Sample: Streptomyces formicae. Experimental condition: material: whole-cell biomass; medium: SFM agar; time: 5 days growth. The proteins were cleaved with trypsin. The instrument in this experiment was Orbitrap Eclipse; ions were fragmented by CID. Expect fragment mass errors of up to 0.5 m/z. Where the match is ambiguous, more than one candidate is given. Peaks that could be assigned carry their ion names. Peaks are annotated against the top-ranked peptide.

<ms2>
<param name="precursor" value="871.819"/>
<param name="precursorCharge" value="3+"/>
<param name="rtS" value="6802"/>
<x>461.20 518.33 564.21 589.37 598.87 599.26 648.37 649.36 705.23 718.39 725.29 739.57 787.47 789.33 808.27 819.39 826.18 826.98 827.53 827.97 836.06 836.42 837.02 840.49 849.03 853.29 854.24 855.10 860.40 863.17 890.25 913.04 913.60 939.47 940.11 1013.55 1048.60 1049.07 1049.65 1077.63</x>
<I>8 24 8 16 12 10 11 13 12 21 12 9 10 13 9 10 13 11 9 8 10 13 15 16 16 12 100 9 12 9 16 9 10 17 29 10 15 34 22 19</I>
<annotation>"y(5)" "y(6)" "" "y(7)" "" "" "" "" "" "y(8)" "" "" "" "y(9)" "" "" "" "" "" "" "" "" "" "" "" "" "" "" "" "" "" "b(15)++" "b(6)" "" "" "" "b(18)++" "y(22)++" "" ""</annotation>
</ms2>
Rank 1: [TMTpro]-LVLADPLVAVLDEATAEAGSAGAR
ID confidence: 90%
Other contenders: nothing close
PTMs: a TMTpro tag on the N-terminus | Explained intensity: 24% | Bond coverage: 7 of 23 | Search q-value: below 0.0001 | From protein: ABC transporter, transmembrane region:ABC transporter (KY5_7955c, A0A291QNA9) | Taxon: Streptomyces formicae | Residues whose order the peaks leave open: L1-V2, L3-P6, L7-T15, S20-R24